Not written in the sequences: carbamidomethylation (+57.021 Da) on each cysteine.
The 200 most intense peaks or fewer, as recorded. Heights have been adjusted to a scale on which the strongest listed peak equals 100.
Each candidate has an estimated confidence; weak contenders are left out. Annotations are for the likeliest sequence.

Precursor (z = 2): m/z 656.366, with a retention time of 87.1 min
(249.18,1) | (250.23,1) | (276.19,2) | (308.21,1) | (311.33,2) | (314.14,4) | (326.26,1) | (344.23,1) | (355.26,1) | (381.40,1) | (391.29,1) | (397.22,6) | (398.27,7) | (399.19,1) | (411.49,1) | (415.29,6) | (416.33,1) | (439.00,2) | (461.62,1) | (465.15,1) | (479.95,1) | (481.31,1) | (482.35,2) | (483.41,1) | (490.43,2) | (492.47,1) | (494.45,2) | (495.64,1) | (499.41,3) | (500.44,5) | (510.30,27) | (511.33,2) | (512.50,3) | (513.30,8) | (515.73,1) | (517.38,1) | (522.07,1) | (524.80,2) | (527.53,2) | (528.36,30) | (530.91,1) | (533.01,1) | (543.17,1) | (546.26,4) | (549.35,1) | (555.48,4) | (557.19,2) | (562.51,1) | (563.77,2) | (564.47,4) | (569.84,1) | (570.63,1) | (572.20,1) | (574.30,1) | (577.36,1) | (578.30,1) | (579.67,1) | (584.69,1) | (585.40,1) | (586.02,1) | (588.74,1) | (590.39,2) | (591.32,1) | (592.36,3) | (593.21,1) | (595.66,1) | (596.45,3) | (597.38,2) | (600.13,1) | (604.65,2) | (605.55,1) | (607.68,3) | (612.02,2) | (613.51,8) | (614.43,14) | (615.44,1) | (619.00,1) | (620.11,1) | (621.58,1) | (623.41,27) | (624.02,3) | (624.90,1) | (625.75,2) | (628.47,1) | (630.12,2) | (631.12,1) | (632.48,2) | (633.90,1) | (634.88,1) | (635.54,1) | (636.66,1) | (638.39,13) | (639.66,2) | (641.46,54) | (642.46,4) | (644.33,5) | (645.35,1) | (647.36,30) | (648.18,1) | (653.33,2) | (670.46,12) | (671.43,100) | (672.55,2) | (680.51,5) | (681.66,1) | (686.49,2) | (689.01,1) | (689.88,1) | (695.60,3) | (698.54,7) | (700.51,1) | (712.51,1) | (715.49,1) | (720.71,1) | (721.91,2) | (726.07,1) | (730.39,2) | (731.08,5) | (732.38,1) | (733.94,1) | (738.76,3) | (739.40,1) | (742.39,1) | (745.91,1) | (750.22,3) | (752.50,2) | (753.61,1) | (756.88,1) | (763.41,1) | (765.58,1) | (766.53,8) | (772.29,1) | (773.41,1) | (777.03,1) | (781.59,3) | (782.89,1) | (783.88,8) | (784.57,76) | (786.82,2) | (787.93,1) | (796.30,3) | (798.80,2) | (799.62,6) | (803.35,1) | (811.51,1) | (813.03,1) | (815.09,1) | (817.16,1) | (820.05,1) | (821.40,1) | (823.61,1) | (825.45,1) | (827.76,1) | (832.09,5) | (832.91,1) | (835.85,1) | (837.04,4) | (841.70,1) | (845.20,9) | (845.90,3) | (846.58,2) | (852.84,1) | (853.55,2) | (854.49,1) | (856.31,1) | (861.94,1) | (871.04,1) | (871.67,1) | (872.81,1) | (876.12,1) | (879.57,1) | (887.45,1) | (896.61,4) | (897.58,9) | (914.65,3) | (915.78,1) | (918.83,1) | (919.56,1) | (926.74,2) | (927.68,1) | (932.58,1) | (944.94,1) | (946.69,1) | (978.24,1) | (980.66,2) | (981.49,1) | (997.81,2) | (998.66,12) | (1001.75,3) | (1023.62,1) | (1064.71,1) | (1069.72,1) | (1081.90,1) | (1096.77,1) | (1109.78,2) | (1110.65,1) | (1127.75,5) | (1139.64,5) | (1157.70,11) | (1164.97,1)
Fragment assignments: 311.33 is y3 +GVK(+8) | 513.30 is y5 +DS | 614.43 is y6 +T | 671.43 is y7 +G | 784.57 is y8 +L | 897.58 is y9 +L | 998.66 is y10 +T | 1127.75 is y11 +E | 564.47 is y11²⁺ | 415.29 is b4 | 528.36 is b5 +L | 641.46 is b6 +L | 698.54 is b7 +G | 799.62 is b8 +T | 914.65 is b9 +D | 1157.70 is b12 +SGV | 596.45 is y6-H2O | 766.53 is y8-H2O | 397.22 is b4-H2O | 510.30 is b5-H2O | 623.41 is b6-H2O | 680.51 is b7-H2O | 781.59 is b8-H2O | 896.61 is b9-H2O | 1139.64 is b12-H2O | 613.51 is a6 | 670.46 is a7 | 647.36 is precursor-H2O²⁺ | 416.33 is b4 isotope | 511.33 is b5-H2O isotope | 615.44 is y6 isotope | 642.46 is b6 isotope | 672.55 is y7 isotope | 681.66 is b7-H2O isotope | 915.78 is b9 isotope
Rank 1: ALETLLGTDSGVK(+8)
Certainty: 99%
Alternatives: none
Modifications: a heavy SILAC label on K13 | Elemental formula: C50[13C]6H98N12[15N]2O21 | Matched intensity: 65% | Backbone bonds with an ion: 10 of 12 | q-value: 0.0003 | From protein: Phosphoribosylformylglycinamidine synthase subunit PurQ (purQ, P65904) | Species: Staphylococcus aureus | Order taken from the database: A1-L2, G11-V12

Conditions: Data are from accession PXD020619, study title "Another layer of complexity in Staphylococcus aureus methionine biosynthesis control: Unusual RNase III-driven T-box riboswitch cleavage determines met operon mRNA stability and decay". Taxonomy: Staphylococcus aureus subsp. aureus str. Newman. The peptides result from digestion with trypsin. Dissociation method: CID. Fragment masses are of low resolution, good to about 0.5 m/z.